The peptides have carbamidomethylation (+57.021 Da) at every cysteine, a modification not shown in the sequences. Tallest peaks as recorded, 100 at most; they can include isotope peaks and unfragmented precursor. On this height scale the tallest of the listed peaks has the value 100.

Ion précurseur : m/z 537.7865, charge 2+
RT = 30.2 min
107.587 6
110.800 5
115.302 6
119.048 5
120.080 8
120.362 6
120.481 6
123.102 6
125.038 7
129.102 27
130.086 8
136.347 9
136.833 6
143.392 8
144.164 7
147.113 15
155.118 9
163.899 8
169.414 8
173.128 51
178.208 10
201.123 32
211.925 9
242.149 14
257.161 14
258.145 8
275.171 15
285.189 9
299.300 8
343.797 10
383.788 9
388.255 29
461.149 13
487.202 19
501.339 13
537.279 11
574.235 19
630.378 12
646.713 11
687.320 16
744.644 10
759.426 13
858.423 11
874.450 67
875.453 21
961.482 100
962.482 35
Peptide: LSDEEILQK, 0.99
Calculated mass: 1073.5605 Da | Precursor mass error: -1.9 ppm | Matched intensity: 72% | Backbone bonds with an ion: 8 of 8 | Source protein: tRNA (guanosine(18)-2'-O)-methyltransferase (trmH, A5F9W1) | Species: Flavobacterium johnsoniae | Measured neutral mass: 1073.558 Da | Order taken from the database: none
Ions assigned: 147.11 y(1), 275.17 y(2), 388.26 y(3), 501.34 y(4), 630.38 y(5), 759.43 y(6), 874.45 y(7), 961.48 y(8), 201.12 b(2), 574.24 b(5), 687.32 b(6), 129.10 y(1)-H2O, 130.09 y(1)-NH3, 257.16 y(2)-H2O, 258.15 y(2)-NH3, 173.13 a(2), 242.15 int LQ, 461.15 int SDEE, 487.20 int DEEI, 875.45 y(7) isotope, 962.48 y(8) isotope

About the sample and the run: Organism: Flavobacterium johnsoniae UW101. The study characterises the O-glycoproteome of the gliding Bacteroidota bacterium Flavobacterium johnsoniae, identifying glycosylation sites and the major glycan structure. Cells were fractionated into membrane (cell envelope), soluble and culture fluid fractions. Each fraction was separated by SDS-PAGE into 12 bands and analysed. Sample details: strain: UW101; extract: SDS-PAGE gel bands, trypsin digest. Protease used: trypsin. Data acquired on Orbitrap Fusion Lumos.